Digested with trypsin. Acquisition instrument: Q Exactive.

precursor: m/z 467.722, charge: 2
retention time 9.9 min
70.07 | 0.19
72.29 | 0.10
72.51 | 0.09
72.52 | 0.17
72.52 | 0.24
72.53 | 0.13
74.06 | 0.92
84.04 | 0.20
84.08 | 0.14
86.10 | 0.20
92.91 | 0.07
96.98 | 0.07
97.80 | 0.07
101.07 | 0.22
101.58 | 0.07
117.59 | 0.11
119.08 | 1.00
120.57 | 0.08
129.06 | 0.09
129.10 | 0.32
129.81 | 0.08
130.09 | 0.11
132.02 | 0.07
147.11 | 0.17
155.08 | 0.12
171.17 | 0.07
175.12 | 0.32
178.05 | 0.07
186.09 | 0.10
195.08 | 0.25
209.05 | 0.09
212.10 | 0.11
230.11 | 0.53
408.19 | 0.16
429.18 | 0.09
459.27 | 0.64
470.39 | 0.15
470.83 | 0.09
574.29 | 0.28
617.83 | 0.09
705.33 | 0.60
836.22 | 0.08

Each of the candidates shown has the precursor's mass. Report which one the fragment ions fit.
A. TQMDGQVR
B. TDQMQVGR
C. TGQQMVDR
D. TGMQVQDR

A: TQMDGQVR. Number of matched b and y ions: 5 for A, 2 for B, 1 for C and 1 for D.

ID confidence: 0.99
Peaks accounted for:
- 74.06: a1
- 84.04: imm(Q-NH3)
- 101.07: imm(Q)
- 175.12: y1
- 186.09: int. GQ
- 212.10: b2-H2O
- 230.11: b2
- 408.19: y7-H2O++
- 459.27: y4
- 574.29: y5
- 705.33: y6